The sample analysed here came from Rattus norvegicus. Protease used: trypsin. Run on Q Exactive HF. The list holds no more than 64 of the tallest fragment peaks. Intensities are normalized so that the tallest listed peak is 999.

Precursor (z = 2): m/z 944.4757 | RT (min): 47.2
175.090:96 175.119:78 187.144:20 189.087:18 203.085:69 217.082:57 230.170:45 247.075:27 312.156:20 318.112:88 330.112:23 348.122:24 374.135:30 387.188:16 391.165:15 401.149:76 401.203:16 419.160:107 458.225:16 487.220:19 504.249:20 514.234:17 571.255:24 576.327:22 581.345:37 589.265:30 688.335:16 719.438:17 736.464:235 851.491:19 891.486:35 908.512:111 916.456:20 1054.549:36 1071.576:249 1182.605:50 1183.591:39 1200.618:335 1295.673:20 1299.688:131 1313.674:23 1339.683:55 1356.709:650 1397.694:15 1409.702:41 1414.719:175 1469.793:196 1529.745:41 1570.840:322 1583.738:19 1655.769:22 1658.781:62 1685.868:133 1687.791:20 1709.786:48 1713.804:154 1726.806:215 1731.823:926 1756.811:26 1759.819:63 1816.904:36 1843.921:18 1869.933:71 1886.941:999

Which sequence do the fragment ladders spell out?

The 2+ precursor at m/z 944.4757 corresponds to a neutral mass of 1886.937 Da.

The y ladder begins at 19.018 (water plus a proton) and is read from the C-terminus:
y1 175.119: +156.101 = R
y3 736.464: +561.345 = a gap that fits E + K(+304.21) (order open)
y4 851.491: +115.027 = D
y5 908.512: +57.021 = G
y6 1071.576: +163.064 = Y
y7 1200.618: +129.042 = E
y8 1299.688: +99.070 = V
y9 1356.709: +57.021 = G
y10 1469.793: +113.084 = L/I
y11 1570.840: +101.047 = T
y12 1685.868: +115.028 = D
y13 1816.904: +131.036 = M
Last y ion to whole peptide (MH+): 71.04 = A

b series from the N-terminal end, starting value H+ (1.007):
b2 203.085: +202.078 = a gap that fits A + M, or D + S, or T + T (order open)
b3 318.112: +115.027 = D
b4 419.160: +101.048 = T
b6 589.265: +170.105 = a gap that fits A + V, or G + L/I (order open)
b7 688.335: +99.070 = V

That gives AMDTLGVEYGD(561.345 Da)R; these steps do not settle the rest. I and L are not distinguished.

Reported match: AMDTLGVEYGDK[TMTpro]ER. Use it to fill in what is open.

K[TMTpro]E accounts for the 561.345 gap (calc. 561.345).
Its calculated mass is 1886.937 Da, and the precursor gives 1886.937.

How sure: firm
Matched peaks:
* 175.119 = y1
* 736.464 = y3
* 851.491 = y4
* 908.512 = y5
* 1071.576 = y6
* 1200.618 = y7
* 1299.688 = y8
* 1356.709 = y9
* 1469.793 = y10
* 1570.840 = y11
* 1685.868 = y12
* 1816.904 = y13
* 203.085 = b2
* 318.112 = b3
* 419.160 = b4
* 589.265 = b6
* 688.335 = b7
* 719.438 = y3-NH3
* 891.486 = y5-NH3
* 1054.549 = y6-NH3
* 1182.605 = y7-H2O
* 1183.591 = y7-NH3
* 1339.683 = y9-NH3
* 401.149 = b4-H2O
* 514.234 = b5-H2O
* 571.255 = b6-H2O
* 175.090 = a2
* 391.165 = a4
* 189.087 = int(DT-CO)
* 217.082 = int(DT)
* 247.075 = int(MD)
* 330.112 = int(MDT-H2O)
* 348.122 = int(MDT)
* 387.188 = int(DTLG)